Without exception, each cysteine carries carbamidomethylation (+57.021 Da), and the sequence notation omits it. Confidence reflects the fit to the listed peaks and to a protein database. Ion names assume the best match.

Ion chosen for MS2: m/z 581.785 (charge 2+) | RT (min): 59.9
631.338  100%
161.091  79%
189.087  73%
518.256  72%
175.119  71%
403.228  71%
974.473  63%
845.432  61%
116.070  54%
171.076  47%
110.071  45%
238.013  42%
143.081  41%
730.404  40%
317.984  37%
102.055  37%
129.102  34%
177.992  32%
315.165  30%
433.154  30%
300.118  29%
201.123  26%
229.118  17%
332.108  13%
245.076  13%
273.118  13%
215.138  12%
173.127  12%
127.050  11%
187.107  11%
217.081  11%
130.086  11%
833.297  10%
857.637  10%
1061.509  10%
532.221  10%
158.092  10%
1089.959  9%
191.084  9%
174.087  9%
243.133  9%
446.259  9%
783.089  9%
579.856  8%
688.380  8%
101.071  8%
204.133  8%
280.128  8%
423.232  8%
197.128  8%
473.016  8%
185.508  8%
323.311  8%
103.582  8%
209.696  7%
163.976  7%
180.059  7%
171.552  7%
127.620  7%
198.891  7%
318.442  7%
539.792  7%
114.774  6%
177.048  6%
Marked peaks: {"y1+ +R": 175.12, "y3+ +LD": 403.23, "y4+ +D": 518.26, "y5+ +L": 631.34, "y6+ +V": 730.40, "y7+ +D": 845.43, "y8+ +E": 974.47, "y9+ +S": 1061.51, "b2+ +TS": 189.09, "b4+ +ED": 433.15, "b5+ +V": 532.22, "y1-NH3+": 158.09, "y2-NH3+": 273.12, "b2-H2O+": 171.08, "b3-H2O+": 300.12, "a2+": 161.09, "int(LD-CO)": 201.12, "int(SE)": 217.08, "int(LD)": 229.12, "int(ED)": 245.08, "int(SED)": 332.11, "immonium E": 102.06}
Suggested sequence: TSEDVLDLDR
Confidence: firm
Other contenders: none
Mods: none; Molecular formula: C47H79N13O21; Share of listed intensity explained: 60%; Backbone bonds with an ion: 8 of 9; Taxon: Brugia malayi; Neutral mass: 1161.555 Da

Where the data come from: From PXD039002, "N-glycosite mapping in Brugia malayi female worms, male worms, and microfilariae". The sample comes from Brugia malayi. Conditions of this sample: material: whole worms; time: adult female; treatment: PNGase F deglycosylation in 18O water; extract: total tryptic peptides (no enrichment). The sample was digested using trypsin. Run on Q Exactive, fragmented with HCD.